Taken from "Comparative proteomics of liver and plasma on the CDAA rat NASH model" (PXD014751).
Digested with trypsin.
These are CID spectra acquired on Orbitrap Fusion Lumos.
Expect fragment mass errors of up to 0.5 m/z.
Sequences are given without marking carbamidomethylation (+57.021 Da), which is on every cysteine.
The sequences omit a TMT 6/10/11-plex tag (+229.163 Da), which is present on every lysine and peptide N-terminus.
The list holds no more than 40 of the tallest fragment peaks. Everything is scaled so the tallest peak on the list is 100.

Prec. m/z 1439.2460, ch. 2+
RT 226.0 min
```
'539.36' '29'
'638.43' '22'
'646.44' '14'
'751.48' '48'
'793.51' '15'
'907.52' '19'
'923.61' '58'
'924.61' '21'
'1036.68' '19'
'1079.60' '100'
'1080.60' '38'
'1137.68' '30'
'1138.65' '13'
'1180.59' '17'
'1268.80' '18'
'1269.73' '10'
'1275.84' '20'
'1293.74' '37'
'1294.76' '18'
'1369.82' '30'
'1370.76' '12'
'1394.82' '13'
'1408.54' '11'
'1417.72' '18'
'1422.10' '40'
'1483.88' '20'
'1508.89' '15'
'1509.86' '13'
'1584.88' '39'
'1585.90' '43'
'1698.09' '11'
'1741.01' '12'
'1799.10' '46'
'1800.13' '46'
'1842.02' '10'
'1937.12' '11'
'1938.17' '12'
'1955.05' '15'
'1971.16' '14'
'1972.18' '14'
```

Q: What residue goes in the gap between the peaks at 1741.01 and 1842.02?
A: Peak-to-peak difference 101.01; matches threonine (T), residue mass 101.05.

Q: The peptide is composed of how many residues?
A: 22 amino acid residues.

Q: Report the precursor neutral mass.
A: M = (m/z − 1.00728) × 2 = 2876.477 Da.

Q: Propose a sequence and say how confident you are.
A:
1. SVTEFNGDTITNTMTLGDIVYK - confident

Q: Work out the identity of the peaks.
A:
539.36 → y2
638.43 → y3
646.44 → b4
751.48 → y4
793.51 → b5
907.52 → b6
923.61 → y6
924.61 → y6 M+1
1036.68 → y7
1079.60 → b8
1080.60 → b8 M+1
1137.68 → y8
1138.65 → y8 M+1
1180.59 → b9
1268.80 → y9
1269.73 → y9 M+1
1275.84 → b10-H2O
1293.74 → b10
1294.76 → b10 M+1
1369.82 → y10
1370.76 → y10 M+1
1394.82 → b11
1483.88 → y11
1508.89 → b12
1509.86 → b12 M+1
1584.88 → y12
1585.90 → y12 M+1
1698.09 → y13
1741.01 → b14
1799.10 → y14
1800.13 → y14 M+1
1842.02 → b15
1937.12 → b16-H2O
1938.17 → b16-H2O M+1
1955.05 → b16
1971.16 → y16
1972.18 → y16 M+1